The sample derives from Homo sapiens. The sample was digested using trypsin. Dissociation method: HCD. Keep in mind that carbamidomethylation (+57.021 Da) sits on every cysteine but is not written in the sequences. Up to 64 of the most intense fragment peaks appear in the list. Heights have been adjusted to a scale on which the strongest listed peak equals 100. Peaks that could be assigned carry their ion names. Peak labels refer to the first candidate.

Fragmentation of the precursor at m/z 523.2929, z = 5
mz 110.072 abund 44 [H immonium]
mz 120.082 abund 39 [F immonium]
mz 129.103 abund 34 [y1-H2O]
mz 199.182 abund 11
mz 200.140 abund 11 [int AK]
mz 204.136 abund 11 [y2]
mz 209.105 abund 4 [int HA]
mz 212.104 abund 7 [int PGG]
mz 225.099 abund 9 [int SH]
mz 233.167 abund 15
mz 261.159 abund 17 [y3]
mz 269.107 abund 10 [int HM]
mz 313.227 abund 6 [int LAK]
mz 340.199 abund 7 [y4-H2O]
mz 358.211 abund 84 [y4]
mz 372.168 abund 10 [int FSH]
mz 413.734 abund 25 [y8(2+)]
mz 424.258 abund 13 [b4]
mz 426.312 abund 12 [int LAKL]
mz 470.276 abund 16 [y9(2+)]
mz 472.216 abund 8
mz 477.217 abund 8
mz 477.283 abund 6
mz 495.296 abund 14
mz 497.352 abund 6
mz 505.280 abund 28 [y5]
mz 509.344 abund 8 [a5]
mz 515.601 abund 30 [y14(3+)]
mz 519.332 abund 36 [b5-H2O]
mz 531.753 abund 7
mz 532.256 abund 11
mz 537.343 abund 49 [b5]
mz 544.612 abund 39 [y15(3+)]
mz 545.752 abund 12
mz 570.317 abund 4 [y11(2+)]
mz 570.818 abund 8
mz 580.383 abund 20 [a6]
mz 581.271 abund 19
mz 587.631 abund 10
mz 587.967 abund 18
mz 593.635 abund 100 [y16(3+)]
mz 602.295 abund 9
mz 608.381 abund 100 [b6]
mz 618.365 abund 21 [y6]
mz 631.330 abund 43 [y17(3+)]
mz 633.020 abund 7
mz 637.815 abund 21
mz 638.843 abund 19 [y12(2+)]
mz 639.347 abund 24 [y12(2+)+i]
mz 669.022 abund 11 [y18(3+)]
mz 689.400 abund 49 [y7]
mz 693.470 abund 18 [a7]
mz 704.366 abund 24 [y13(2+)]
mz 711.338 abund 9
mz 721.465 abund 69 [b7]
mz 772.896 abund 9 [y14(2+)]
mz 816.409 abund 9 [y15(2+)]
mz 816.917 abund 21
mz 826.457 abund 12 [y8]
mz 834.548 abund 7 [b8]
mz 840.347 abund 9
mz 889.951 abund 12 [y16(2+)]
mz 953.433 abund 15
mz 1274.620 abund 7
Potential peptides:
  (pyro)-QLAKLAIIFSHMHAELHALFPGGK - near certain
Precursor error: +7.0 ppm; Intensity explained: 82%; Bonds covered: 18 of 23; Taxon: Homo sapiens; Observed mass: 2611.428 Da; Order taken from the database: Q1-K4, A14-E15, G23-K24